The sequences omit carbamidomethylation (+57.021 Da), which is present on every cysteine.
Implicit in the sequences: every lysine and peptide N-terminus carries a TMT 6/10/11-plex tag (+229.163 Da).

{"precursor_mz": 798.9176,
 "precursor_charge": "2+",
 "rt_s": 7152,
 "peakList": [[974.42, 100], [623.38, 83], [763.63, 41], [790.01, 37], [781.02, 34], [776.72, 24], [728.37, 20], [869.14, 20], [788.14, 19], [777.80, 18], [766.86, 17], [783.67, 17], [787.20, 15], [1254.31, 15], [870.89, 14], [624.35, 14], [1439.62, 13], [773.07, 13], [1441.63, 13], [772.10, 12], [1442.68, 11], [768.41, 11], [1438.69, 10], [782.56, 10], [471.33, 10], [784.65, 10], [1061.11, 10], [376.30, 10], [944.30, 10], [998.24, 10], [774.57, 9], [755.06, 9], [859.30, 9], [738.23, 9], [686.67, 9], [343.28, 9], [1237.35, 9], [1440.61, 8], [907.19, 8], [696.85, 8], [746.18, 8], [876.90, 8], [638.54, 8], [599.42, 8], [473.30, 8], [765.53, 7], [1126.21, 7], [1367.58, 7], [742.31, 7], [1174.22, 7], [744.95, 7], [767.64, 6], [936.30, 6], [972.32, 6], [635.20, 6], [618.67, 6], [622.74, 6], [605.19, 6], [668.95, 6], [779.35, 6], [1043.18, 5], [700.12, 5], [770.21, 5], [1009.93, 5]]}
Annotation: b1 at 343.28, b2 at 471.33, b3 at 599.42, y5-18 at 605.19, y5 at 623.38, y5 M+1 at 624.35, b4 at 728.37, y6 at 738.23, p-18^2 at 790.01, b5 at 859.30, y7 at 869.14, b6 at 974.42, y8 at 998.24, y10 at 1254.31
Best match: LQQEMDSLTFR 0.99
Molecular formula: C66[13C]4H114N17[15N]O22S; Calculated monoisotopic mass: 1595.8180 Da; Precursor mass error: +1.6 ppm; Matched intensity: 39%; Bond coverage: 6 of 10; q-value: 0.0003; Source protein: Protein phosphatase 1 regulatory subunit 21 (PPP1R21, Q6ZMI0); Location: 55-65; Protein's organism: Homo sapiens

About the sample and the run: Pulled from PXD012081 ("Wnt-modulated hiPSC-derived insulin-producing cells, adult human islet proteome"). Taxonomy: Homo sapiens. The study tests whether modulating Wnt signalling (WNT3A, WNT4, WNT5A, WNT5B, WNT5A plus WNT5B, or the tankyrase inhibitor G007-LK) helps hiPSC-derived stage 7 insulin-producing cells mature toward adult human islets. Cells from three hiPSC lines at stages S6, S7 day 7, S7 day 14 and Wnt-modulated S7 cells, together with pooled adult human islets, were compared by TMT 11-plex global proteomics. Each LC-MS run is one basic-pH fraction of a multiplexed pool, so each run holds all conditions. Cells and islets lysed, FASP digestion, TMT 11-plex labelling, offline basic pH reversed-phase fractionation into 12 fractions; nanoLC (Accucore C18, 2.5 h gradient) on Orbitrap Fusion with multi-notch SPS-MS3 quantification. Digestion protease: trypsin. Acquisition details: instrument Orbitrap Fusion, fragmentation CID. MS2 resolution: low (0.5 m/z tolerance).